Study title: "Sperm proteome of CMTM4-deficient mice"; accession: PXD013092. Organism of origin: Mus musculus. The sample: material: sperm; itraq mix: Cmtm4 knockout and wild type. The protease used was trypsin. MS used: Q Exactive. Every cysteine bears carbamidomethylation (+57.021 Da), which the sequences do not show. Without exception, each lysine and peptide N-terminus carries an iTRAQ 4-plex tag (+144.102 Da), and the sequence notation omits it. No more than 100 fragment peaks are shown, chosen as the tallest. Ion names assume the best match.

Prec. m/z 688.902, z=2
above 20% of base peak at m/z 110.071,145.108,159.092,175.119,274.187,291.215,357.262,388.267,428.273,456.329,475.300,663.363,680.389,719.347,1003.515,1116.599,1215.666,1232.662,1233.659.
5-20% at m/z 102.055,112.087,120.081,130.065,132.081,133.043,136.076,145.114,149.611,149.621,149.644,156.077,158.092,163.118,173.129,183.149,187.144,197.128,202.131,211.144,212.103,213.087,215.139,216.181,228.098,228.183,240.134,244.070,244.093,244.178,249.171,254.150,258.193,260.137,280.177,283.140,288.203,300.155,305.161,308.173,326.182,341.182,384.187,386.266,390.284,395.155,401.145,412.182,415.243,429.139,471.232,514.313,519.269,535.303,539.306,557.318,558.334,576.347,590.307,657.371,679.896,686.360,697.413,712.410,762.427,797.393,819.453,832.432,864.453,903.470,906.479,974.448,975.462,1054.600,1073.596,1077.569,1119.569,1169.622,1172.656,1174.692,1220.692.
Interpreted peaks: 112.09 is immonium R-NH3 | 120.08 is immonium F | 145.11 is tag ion | 158.09 is y(1)-NH3 | 175.12 is y(1) | 216.18 is a(1) | 244.18 is b(1) | 305.16 is y(2)-NH3 | 357.26 is b(2) | 558.33 is b(4) | 663.36 is y(5) | 679.90 is precursor-H2O²⁺ | 680.39 is precursor-NH3²⁺ | 697.41 is b(5)-NH3 | 1003.52 is y(8)-NH3 | 1116.60 is y(9)-NH3
Matches:
1. VLSNRPIMFR - confident
Mods: only the fixed ones
Monoisotopic mass: 1375.7880 Da
Protein's organism: Mus musculus
Neutral mass: 1375.789 Da
Order taken from the database: S3-N4, P6-F9